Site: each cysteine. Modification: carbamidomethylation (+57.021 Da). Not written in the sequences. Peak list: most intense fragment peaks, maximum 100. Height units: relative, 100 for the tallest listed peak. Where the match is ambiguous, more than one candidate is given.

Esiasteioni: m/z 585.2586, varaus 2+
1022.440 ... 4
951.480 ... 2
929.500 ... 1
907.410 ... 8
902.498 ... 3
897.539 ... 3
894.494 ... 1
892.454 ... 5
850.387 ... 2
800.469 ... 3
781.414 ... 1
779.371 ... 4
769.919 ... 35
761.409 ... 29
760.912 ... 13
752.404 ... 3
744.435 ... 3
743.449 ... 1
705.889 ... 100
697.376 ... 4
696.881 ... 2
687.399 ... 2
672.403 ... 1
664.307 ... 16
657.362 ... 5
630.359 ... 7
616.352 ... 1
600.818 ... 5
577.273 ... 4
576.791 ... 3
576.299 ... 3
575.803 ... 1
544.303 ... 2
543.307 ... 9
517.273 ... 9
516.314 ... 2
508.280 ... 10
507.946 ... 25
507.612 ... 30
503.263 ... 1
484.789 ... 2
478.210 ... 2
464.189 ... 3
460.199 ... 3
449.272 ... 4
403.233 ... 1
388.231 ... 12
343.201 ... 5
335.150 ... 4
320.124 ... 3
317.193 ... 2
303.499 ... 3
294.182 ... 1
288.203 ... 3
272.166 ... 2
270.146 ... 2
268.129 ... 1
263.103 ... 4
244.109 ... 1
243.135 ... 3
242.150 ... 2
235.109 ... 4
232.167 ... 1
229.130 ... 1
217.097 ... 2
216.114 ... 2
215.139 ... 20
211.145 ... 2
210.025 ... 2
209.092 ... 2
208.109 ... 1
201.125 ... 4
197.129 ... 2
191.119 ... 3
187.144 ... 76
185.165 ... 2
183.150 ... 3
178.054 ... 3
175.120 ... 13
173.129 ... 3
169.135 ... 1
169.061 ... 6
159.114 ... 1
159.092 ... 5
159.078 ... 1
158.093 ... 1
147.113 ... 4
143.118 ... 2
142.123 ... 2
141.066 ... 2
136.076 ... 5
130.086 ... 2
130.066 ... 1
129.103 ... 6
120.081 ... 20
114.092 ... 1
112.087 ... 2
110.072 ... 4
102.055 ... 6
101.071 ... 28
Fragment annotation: y1 = 175.12, y2 = 335.15, y3 = 464.19, y4 = 577.27, y5 = 664.31, y6 = 850.39, y7 = 907.41, y8 = 1022.44, b2 = 263.10, b3 = 320.12, y1-NH3 = 158.09, a2 = 235.11, E immonium = 102.06, R-NH3 immonium = 112.09, F immonium = 120.08, W immonium = 159.09
Match: FDGWSIECR, probable
Modified residues: only the fixed ones
Monoisotopic mass: 1168.4971 Da
Share of listed intensity explained: 15%
Backbone bonds with an ion: 8 of 8
Protein match: Biotin carboxylase (accC, A0ABT6TEU1)
Precursor neutral mass: 1168.503 Da
Residues the ladder does not order: none
Apparently also in the isolation window: TIQPLDREGILEAAAR (3+), giving b2 = 215.14, y3 = 317.19, y4 = 388.23, y5 = 517.27, y6 = 630.36, y9 = 929.50

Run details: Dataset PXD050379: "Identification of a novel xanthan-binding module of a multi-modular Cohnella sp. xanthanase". The sample was obtained from Cohnella sp. Peptides were generated by digestion with trypsin. Acquired on Q Exactive HF with HCD.